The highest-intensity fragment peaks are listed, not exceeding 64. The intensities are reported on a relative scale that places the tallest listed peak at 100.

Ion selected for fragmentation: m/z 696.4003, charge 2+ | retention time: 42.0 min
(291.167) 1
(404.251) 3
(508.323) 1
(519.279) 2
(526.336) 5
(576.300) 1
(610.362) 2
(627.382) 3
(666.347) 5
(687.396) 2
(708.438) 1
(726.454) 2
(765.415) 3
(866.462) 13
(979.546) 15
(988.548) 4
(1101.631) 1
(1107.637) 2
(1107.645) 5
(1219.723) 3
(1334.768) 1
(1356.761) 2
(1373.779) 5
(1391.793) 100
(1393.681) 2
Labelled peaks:
- y3, 291.167
- y4, 404.251
- b5-H2O, 508.323
- y5, 519.279
- b5, 526.336
- b6-NH3, 610.362
- b6, 627.382
- y6, 666.347
- parent-H2O++, 687.396
- b7-H2O, 708.438
- b7, 726.454
- y7, 765.415
- y8, 866.462
- y9, 979.546
- b9, 988.548
- b10, 1101.631
- y10, 1107.637
- y12, 1334.768
- parent, 1391.793
Potential peptides:
#1 GNLKLTVFDISGK (confident, 99%)
Elemental formula: C63H106N16O19 | Intensity explained: 90% | Cleavages seen: 9 of 12 | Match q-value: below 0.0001 | Source protein: T9SS C-terminal target domain-containing protein (D1632_00030, A0A3M7LGI3) | Neutral mass: 1390.786 Da | Residues the ladder does not order: N2-L3, S11-K13

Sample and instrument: The sample was obtained from Chryseobacterium nematophagum. Sample conditions: material: culture supernatant (secreted proteins); genotype: wild type; time: overnight culture; extract: TCA precipitation. The proteins were cleaved with trypsin. Instrument of acquisition: timsTOF HT.